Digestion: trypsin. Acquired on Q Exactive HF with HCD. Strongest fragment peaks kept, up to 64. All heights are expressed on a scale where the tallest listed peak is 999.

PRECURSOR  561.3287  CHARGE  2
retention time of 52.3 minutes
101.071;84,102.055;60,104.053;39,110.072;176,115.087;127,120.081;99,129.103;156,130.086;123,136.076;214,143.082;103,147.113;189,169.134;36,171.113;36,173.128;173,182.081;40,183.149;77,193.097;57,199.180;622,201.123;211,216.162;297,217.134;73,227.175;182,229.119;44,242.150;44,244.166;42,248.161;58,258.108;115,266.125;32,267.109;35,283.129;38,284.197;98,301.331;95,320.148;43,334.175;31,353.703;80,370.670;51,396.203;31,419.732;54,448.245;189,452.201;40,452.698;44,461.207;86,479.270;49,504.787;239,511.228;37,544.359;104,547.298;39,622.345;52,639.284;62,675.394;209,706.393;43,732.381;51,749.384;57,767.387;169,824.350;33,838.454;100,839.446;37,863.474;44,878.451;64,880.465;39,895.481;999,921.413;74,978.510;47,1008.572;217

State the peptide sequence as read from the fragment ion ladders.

Precursor m/z 561.3287, charge 2+, neutral mass 1120.643 Da.

y series (read from the C-terminus; start 19.018, water plus a proton):
y1 147.113: +128.095 = K
y? 544.359: +397.246 = an unresolved gap
y? 675.394: +131.035 = M
y? 838.454: +163.060 = Y
y? 895.481: +57.027 = G
y? 1008.572: +113.091 = L/I
From the last y ion to the whole peptide (MH+): 113.08 = L/I

Take a proton (1.007) as the start and read the b series from the N-terminus:
b2 227.175: +226.168 = a gap consistent with L/I + L/I
b3 284.197: +57.022 = G

Putting the steps together: LLGYM[397.246 Da]K. This is not a full sequence. Each L may be isoleucine.

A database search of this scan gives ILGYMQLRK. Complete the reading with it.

397.246: QLR, 397.244 by calculation
Whole peptide: calculated 1120.643 Da, measured 1120.643.

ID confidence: confident
Interpreted peaks: imm(Q) 101.071; imm(M) 104.053; y1-H2O 129.103; y1-NH3 130.086; imm(Y) 136.076; y1 147.113; internal LG 171.113; a2 199.180; b2 227.175; internal QL 242.150; b3 284.197; internal LGY 334.175; y6^2 419.732; y7^2 448.245; b8-H2O^2 479.270; y8^2 504.787; y4 544.359; y5 675.394; y6 838.454; y7-NH3 878.451; y7 895.481; y8 1008.572